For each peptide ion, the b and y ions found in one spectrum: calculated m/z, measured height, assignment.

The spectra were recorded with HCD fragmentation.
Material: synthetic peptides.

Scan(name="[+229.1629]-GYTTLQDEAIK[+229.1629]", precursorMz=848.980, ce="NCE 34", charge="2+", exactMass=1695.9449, peak_list=[(287.192, 23, "b1"), (376.276, 100, "y1"), (450.255, 31, "b2"), (489.360, 31, "y2"), (551.303, 23, "b3"), (560.397, 38, "y3"), (652.350, 38, "b4"), (689.440, 62, "y4"), (765.434, 31, "b5"), (804.466, 31, "y5"), (893.493, 23, "b6"), (932.525, 23, "y6"), (1008.520, 46, "b7"), (1045.609, 15, "y7"), (1137.562, 23, "b8"), (1146.657, 15, "y8"), (1208.600, 31, "b9"), (1247.704, 15, "y9"), (1321.684, 15, "b10")])

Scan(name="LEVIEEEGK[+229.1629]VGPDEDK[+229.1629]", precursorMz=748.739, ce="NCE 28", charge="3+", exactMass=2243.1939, peak_list=[(243.134, 100, "b2"), (342.202, 100, "b3"), (376.276, 67, "y1"), (701.901, 67, "y9^2"), (766.422, 67, "y10^2"), (830.943, 33, "y11^2"), (832.425, 33, "y5"), (889.446, 100, "y6"), (895.465, 100, "y12^2"), (952.007, 67, "y13^2"), (1001.541, 33, "y14^2")])

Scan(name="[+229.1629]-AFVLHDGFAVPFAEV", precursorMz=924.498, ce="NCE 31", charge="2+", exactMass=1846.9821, peak_list=[(247.129, 1, "y2"), (301.207, 1, "b1"), (318.166, 4, "y3"), (448.276, 2, "b2"), (465.234, 2, "y4"), (485.271, 15, "b7^2"), (547.344, 8, "b3"), (558.806, 40, "b8^2"), (562.287, 47, "y5"), (594.324, 100, "b9^2"), (643.858, 49, "b10^2"), (660.428, 13, "b4"), (661.356, 3, "y6"), (692.385, 2, "b11^2"), (765.919, 5, "b12^2"), (797.487, 8, "b5"), (801.438, 3, "b13^2"), (865.959, 4, "b14^2"), (912.514, 11, "b6"), (969.536, 3, "b7"), (1116.604, 8, "b8"), (1187.641, 27, "b9"), (1286.709, 36, "b10")])

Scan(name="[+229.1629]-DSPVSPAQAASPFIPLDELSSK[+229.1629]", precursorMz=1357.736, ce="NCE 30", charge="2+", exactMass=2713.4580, peak_list=[(345.197, 36, "b1"), (376.276, 18, "y1"), (432.229, 26, "b2"), (463.308, 17, "y2"), (529.282, 2, "b3"), (550.340, 23, "y3"), (628.350, 44, "b4"), (663.424, 14, "y4"), (715.382, 63, "b5"), (792.466, 30, "y5"), (812.435, 2, "b6"), (883.472, 15, "b7"), (907.493, 8, "y6"), (1000.549, 4, "y17^2"), (1011.531, 22, "b8"), (1020.577, 1, "y7"), (1044.065, 2, "y18^2"), (1082.568, 24, "b9"), (1117.630, 100, "y8"), (1142.125, 6, "y20^2"), (1153.605, 29, "b10"), (1185.641, 3, "y21^2"), (1230.714, 9, "y9"), (1240.637, 44, "b11"), (1377.783, 2, "y10"), (1474.835, 37, "y11"), (1484.758, 8, "b13"), (1561.867, 14, "y12"), (1597.842, 25, "b14"), (1632.905, 9, "y13"), (1703.942, 6, "y14"), (1832.000, 2, "y15"), (1923.006, 2, "b17")])

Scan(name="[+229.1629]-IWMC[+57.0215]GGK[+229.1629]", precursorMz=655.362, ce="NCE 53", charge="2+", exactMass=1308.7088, peak_list=[(343.254, 100, "b1"), (376.276, 15, "y1"), (433.297, 11, "y2"), (490.319, 16, "y3"), (529.334, 18, "b2"), (650.349, 9, "y4"), (660.374, 3, "b3"), (781.390, 4, "y5")])

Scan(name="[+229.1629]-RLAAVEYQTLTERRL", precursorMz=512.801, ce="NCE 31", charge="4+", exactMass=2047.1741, peak_list=[(222.656, 100, "y3^2"), (435.274, 67, "b6^2"), (508.796, 67, "y8^2"), (516.806, 67, "b7^2"), (580.835, 67, "b8^2"), (590.328, 67, "y9^2"), (631.359, 67, "b9^2"), (654.849, 67, "y10^2")])